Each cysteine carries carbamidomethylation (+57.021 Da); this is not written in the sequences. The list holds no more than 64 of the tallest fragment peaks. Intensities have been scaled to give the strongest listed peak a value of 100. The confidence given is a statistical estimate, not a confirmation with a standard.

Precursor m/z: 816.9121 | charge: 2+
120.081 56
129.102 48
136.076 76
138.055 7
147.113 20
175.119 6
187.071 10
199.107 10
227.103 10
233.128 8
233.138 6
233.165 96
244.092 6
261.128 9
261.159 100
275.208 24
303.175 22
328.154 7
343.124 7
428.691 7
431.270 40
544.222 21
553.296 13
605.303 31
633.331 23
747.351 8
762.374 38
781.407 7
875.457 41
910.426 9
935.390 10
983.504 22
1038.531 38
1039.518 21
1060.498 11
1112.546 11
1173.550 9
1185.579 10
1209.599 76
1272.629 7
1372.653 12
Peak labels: [(261.16, "b2+"), (233.17, "a2+"), (136.08, "imm(Y)"), (1209.60, "y10+"), (120.08, "imm(F)"), (129.10, "y1-H2O+"), (605.30, "y10++"), (275.21, "y2+"), (983.50, "y8+"), (544.22, "int PETTD"), (147.11, "y1+"), (553.30, "y4+"), (1372.65, "y11+"), (1112.55, "y9+"), (199.11, "int PE-CO"), (227.10, "int PE"), (781.41, "y6+")]
Peptide: IFYPETTDIYDKK
Match confidence: secure
Mods: none
Monoisotopic mass: 1631.8083 Da
Error: +0.8 ppm
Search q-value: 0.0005
Order taken from the database: I1-F2, D8-I9, Y10-D11

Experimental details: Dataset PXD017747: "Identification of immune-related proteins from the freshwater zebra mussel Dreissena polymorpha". The origin of the sample is Dreissena polymorpha. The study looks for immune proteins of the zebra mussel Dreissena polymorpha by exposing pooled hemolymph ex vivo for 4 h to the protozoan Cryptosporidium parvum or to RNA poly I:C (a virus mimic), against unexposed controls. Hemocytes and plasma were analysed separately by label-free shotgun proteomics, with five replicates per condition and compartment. Cleavage enzyme: trypsin. Instrument for these spectra: Q Exactive HF.